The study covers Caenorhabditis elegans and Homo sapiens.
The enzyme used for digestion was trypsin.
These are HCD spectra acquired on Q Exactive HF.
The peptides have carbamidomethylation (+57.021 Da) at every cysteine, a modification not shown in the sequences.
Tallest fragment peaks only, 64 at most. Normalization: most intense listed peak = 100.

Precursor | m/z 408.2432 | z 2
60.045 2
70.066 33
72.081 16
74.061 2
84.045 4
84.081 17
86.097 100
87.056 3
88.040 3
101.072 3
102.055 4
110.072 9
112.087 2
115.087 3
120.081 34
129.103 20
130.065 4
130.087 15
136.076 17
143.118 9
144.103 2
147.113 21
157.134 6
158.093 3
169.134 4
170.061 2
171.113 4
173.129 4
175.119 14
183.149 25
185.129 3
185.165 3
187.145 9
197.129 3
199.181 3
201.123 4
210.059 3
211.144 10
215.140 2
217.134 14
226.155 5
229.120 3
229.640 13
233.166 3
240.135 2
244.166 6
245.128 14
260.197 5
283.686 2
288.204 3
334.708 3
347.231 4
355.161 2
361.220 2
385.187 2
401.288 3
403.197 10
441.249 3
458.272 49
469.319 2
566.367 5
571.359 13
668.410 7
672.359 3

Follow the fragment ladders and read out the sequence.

The precursor sits at m/z 408.2432 with charge 2+, so the neutral mass is 814.472 Da.

For the y series, read from the C-terminus and start from water plus a proton (19.018):
y1 175.119: +156.101 = R
y3 361.220: +186.101 = a mass that would fit S + V
y4 458.272: +97.052 = P
y5 571.359: +113.087 = L/I
y6 668.410: +97.051 = P
From the last y ion to the intact peptide (MH+): 147.07 = F

The steps fix FPLP<gap 186.101>R, where a mass stands for residues that they leave open. I and L are not distinguished.

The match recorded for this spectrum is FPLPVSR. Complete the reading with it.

Gap 186.101 -> VS (186.100)
Peptide mass: 814.470 Da (calculated).

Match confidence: probable, 95%
Peak assignments:
- imm S, 60.045
- imm P, 70.066
- imm V, 72.081
- imm L/I, 86.097
- imm R-NH3, 112.087
- imm F, 120.081
- y1-NH3, 158.093
- int PV-CO, 169.134
- y1, 175.119
- int PL-CO, 183.149
- int PV, 197.129
- int PL, 211.144
- a2, 217.134
- y4 2+, 229.640
- b2, 245.128
- y6 2+, 334.708
- y3, 361.220
- y4-NH3, 441.249
- y4, 458.272
- y5, 571.359
- y6, 668.410